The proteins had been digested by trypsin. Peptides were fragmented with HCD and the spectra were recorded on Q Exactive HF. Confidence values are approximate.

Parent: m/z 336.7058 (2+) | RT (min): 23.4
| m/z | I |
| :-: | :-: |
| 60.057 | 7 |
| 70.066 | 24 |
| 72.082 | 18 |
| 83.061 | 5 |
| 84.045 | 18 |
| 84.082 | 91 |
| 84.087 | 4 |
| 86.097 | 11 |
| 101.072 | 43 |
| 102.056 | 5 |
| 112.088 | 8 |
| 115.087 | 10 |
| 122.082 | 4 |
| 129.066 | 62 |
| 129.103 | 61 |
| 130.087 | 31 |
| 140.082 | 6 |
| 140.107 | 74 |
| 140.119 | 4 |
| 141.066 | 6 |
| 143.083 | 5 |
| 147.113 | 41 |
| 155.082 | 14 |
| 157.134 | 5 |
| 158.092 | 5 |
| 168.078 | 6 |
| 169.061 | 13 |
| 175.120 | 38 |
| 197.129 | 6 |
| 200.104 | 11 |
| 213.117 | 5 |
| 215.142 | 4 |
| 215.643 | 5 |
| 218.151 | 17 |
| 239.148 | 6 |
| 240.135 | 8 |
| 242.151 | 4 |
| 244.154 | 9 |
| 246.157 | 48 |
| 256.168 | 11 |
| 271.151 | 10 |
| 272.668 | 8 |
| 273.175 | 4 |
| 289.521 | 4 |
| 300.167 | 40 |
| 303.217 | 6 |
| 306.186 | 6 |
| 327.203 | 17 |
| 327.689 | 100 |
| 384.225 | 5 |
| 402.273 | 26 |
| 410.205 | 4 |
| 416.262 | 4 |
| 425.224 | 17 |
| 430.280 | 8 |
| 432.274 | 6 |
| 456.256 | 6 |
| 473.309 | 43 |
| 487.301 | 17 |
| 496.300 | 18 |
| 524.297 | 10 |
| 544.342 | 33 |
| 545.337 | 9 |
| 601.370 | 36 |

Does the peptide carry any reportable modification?
Yes. To report: propionylation on K5.

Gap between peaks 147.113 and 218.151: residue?
The spacing of 71.038 matches alanine (A), whose residue mass is 71.037.

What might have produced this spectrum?
AGAAK(prop)AK 0.90

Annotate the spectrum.
ion	m/z
imm. K-17	84.08
b2	129.07
y1-18	129.10
a2	101.07
y4	473.31
y1	147.11
y6	601.37
y5	544.34
y1-17	130.09
y3	402.27
internal AAK(prop)	327.20
y2	218.15
b3	200.10
internal GAAK(prop)	384.23

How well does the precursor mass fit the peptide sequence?
A theoretical m/z of 336.7056 puts the error at +0.6 ppm.